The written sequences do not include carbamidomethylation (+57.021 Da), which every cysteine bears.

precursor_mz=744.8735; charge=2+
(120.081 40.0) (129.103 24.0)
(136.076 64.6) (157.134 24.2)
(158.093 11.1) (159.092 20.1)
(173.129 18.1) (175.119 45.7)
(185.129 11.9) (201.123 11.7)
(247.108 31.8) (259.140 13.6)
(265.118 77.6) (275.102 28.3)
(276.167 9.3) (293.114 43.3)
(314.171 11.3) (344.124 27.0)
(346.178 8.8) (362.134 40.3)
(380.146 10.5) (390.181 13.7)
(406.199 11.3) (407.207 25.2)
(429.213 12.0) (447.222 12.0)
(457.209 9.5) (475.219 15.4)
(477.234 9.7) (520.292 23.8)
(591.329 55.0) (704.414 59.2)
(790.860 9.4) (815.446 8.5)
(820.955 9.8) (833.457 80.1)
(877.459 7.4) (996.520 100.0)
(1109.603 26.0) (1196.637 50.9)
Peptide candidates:
1) EYSLYEIAIMTR - 99%
Mods: none
Elemental formula: C67H105N15O21S
Calculated monoisotopic mass: 1487.7330 Da
Intensity explained: 82%
Backbone bonds with an ion: 10 of 11
Protein: Formylmethanofuran dehydrogenase, subunit A (SAMN04488557_3754, A0A1I7NVB7)
Residues: 425-436
Measured neutral mass: 1487.732 Da
Order not shown by the fragments: E1-Y2
Interpreted peaks: y8 = 996.520 | y7 = 833.457 | a2 = 265.118 | Y immonium = 136.076 | y6 = 704.414 | y5 = 591.329 | y10 = 1196.637 | y1 = 175.119 | b2 = 293.114 | b3-H2O = 362.134 | b2-H2O = 275.102 | y9 = 1109.603 | y3 = 407.207 | IA-CO internal = 157.134 | y4 = 520.292 | SL-CO internal = 173.129 | b4-H2O = 475.219 | y3-NH3 = 390.181 | y2-NH3 = 259.140 | IA internal = 185.129 | SL internal = 201.123 | LYE internal = 406.199 | EIA internal = 314.171 | y1-NH3 = 158.093 | b3 = 380.146 | YEIA internal = 477.234 | y2 = 276.167 | IMT internal = 346.178 | y7-H2O = 815.446

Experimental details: Sample: Hyphomicrobium sp. MC8b. Conditions of this sample: strain: MC8b; material: cells; medium: mineral minimal medium; time: exponential phase; genome: PRJEB40967. Enzymatic digestion was performed using trypsin. Mass spectrometer: Q Exactive HF.